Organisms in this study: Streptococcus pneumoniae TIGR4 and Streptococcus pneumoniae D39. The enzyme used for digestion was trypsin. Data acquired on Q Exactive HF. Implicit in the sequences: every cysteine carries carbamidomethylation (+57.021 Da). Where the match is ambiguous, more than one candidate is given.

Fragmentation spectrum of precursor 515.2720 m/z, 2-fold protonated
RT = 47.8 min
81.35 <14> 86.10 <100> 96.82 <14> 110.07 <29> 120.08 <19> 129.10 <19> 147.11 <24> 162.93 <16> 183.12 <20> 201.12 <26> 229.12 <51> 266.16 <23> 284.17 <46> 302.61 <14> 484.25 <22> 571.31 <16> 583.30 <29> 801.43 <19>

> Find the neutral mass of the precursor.
Mass (neutral) 1028.529 Da, computed as (m/z − 1.00728) × 2.

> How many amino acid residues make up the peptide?
Length: 9 residues.

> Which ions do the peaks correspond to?
147.11 → y1
284.17 → y2
484.25 → y4
801.43 → y7
229.12 → b2
129.10 → y1-H2O
266.16 → y2-H2O
201.12 → a2
86.10 → imm L/I
110.07 → imm H
120.08 → imm F

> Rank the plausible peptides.
  LDAFVAEHK, secure

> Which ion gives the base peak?
The m/z 86.10 peak is imm L/I, meaning the immonium ion of leucine or isoleucine.